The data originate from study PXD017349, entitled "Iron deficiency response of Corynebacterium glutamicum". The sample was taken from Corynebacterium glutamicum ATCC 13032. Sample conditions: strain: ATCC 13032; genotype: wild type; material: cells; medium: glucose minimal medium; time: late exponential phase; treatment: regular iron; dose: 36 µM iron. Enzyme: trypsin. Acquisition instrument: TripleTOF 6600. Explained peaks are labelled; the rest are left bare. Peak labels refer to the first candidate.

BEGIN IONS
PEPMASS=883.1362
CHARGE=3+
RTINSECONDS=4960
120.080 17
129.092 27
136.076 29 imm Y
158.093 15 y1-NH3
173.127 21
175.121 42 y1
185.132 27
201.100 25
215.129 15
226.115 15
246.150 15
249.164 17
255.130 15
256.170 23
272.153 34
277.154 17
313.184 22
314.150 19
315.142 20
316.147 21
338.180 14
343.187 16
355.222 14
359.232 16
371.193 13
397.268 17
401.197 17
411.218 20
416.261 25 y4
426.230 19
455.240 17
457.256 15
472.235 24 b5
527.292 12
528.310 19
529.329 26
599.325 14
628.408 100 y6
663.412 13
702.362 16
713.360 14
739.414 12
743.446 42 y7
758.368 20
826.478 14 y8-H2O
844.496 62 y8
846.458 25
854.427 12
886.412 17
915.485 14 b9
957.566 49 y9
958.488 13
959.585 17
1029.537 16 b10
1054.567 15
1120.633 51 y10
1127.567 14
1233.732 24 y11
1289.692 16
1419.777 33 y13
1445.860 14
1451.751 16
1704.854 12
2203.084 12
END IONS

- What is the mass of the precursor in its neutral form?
  Taking the proton mass 1.00728 off the m/z and then multiplying by 3 gives 2646.387 Da.

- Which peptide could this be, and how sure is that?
  #1 SALAELKSDNAQGELYLTDVLGIAR (99%)